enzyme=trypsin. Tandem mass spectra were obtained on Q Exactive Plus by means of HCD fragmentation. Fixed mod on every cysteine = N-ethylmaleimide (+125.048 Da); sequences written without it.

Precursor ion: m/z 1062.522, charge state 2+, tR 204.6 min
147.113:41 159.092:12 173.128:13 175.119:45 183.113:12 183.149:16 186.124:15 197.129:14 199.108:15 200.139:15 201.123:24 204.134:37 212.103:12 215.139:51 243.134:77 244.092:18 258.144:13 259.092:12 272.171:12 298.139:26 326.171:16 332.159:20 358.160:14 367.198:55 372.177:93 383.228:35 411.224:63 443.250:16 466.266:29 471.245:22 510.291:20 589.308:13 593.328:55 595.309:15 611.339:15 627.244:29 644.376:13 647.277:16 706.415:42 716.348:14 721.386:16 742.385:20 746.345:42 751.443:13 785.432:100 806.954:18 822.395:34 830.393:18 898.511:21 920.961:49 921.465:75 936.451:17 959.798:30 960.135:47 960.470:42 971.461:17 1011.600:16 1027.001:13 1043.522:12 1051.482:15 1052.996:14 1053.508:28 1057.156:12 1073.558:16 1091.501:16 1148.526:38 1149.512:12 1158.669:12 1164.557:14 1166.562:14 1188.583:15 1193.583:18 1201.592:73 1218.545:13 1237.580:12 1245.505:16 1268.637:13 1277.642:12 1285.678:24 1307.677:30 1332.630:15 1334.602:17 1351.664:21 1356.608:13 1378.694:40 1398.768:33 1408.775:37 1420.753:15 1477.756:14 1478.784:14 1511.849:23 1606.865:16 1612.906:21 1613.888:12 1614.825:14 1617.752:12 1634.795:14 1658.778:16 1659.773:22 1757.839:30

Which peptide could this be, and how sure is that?
APDPEHVTLLDCIEVYGK
Confidence: 99%

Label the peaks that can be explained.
[(147.11, "y1+"), (186.12, "y2-H2O+"), (204.13, "y2+"), (367.20, "y3+"), (443.25, "internal-TLLD"), (466.27, "y4+"), (595.31, "y5+"), (647.28, "b6+"), (746.35, "b7+"), (920.96, "y15++"), (921.47, "y15++ iso1"), (936.45, "y7+"), (960.47, "b9+"), (1027.00, "y17++"), (1051.48, "y8+"), (1053.51, "parent-H2O++"), (1073.56, "b10+"), (1164.56, "y9+"), (1188.58, "b11+"), (1277.64, "y10+"), (1378.69, "y11+"), (1477.76, "y12+"), (1614.83, "y13+"), (1658.78, "b14+"), (1659.77, "b14+ iso1"), (1757.84, "b15+")]

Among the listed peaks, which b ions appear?
b6, b7, b9, b10, b11, b14 and b15.

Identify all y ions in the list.
y1, y2, y3, y4, y5, y7, y8, y9, y10, y11, y12, y13, y15 and y17.

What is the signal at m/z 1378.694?
Ion: y11+. m/z: 1378.694. Corresponds to the last 11 residues (TLLDCIEVYGK), charge 1+.

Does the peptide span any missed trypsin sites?
No missed sites.